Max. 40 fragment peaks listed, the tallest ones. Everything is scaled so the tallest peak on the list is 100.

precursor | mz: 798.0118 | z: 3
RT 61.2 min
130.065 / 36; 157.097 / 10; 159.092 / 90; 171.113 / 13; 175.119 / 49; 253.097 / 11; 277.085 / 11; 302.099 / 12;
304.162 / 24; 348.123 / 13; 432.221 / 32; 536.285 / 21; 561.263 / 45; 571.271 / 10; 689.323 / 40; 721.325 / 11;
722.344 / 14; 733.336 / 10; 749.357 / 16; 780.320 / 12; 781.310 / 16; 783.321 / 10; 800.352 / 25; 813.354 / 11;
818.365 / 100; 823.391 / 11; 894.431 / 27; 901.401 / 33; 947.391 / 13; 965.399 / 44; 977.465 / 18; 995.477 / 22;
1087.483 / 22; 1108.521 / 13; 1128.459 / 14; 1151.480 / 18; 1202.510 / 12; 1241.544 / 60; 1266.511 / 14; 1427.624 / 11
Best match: IGEVHEGTATMDWM(ox)EQEQER
Reliability: 99%
Also possible: none in contention
Molecular formula: C98H150N28O38S2
Monoisotopic mass: 2391.0107 Da
Precursor mass error: +1.2 ppm
Bonds covered: 15 of 19
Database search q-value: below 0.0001
Precursor neutral mass: 2391.014 Da
Assigned peaks:
y6 818.365
immonium W 159.092
b12 1241.544
y1 175.119
y4 561.263
y7 965.399
y5 689.323
y7-CH4SO 901.401
y3 432.221
b9 894.431
y6-H2O 800.352
y2 304.162
b10 995.477
y8-CH4SO 1087.483
b5 536.285
b10-H2O 977.465
y8 1151.480
y9 1266.511
b7 722.344
int(TMD) 348.123
b2 171.113
b11-H2O 1108.521
y7-H2O 947.391
y9-CH4SO 1202.510
b13 1427.624
b8 823.391
int(M(ox)E) 277.085

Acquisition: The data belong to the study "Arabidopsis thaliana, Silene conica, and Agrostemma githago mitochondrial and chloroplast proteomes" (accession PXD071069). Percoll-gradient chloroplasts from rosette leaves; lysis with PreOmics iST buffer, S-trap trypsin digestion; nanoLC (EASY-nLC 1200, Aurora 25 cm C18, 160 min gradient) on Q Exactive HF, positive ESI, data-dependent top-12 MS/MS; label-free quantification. Conditions of this sample: organism: Arabidopsis thaliana; strain: Col-0; material: purified chloroplasts from rosette leaves; time: about 9 weeks after sowing; medium: potting mix, short day (10 h light); extract: PreOmics iST lysis, S-trap tryptic digest. Cleaved with trypsin. Mass spectrometer Q Exactive HF, fragmentation HCD.